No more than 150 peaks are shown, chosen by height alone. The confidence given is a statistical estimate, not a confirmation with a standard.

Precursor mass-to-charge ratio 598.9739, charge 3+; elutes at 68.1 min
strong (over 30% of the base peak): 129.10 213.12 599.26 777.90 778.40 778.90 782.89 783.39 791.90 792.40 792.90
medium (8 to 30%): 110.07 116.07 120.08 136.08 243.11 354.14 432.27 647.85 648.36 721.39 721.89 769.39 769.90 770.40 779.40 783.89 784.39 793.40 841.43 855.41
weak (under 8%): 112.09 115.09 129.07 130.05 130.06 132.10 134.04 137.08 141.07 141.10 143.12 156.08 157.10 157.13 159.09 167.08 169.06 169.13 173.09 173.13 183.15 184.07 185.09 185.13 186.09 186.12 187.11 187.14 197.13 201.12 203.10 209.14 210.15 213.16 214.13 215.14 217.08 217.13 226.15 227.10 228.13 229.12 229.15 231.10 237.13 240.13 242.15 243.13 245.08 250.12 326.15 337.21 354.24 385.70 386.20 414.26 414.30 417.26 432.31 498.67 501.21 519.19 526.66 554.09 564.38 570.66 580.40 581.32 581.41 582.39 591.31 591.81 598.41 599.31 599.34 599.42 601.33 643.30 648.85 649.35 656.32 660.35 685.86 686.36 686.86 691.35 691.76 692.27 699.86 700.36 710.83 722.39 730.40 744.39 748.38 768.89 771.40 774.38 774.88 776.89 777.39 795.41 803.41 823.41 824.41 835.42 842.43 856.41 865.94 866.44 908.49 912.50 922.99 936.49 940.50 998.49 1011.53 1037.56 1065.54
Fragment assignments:
* 116.07 = y1
* 213.12 = y2
* 656.32 = y6
* 855.41 = y8
* 591.31 = y11^2
* 647.85 = y12^2
* 721.39 = y13^2
* 169.06 = b2
* 354.14 = b4
* 501.21 = b5
* 770.40 = b7
* 385.70 = b7^2
* 841.43 = b8
* 940.50 = b9
* 1011.53 = b10
* 648.36 = b12^2
* 699.86 = b13^2
* 748.38 = b14^2
* 791.90 = b15^2
* 823.41 = b8-18
* 691.35 = b13-17^2
* 782.89 = b15-18^2
* 141.07 = a2
* 326.15 = a4
* 912.50 = a9
* 157.10 = int. PS-28
* 167.08 = int. PS-18
* 185.09 = int. PS
* 186.09 = int. GQ
* 242.15 = int. AVA
* 243.11 = int. GGQ
* 417.26 = int. FLR
* 112.09 = immonium R-17
* 120.08 = immonium F
* 214.13 = y2 M+1
* 386.20 = b7^2 M+1
* 591.81 = y11^2 M+1
* 700.36 = b13^2 M+1
* 721.89 = y13^2 M+1
* 722.39 = y13^2 M+2
* 771.40 = b7 M+1
* 783.39 = b15-18^2 M+1
* 783.89 = b15-18^2 M+2
* 784.39 = b15-18^2 M+3
* 792.40 = b15^2 M+1
* 792.90 = b15^2 M+2
* 793.40 = b15^2 M+3
* 824.41 = b8-18 M+1
* 842.43 = b8 M+1
* 856.41 = y8 M+1
Putative peptide: [Gln->pyro-Glu]-QGGQFLRAVAQRCPSPP
Estimated probability: 99%
Monoisotopic mass: 1793.8995 Da | Explained intensity: 49% | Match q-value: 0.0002 | Species: Homo sapiens | Residues whose order the peaks leave open: Q1-G2, G3-Q4

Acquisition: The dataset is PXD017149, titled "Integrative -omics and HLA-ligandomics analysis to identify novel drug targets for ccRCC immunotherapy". The sample is from Homo sapiens. The sample: material: tumor tissue; clinical group: clear cell renal cell carcinoma; extract: HLA class II peptides (Tü39 and L243 immunoprecipitation). These peptides were analyzed without prior protease digestion. Note that the data were acquired on LTQ Orbitrap with HCD fragmentation.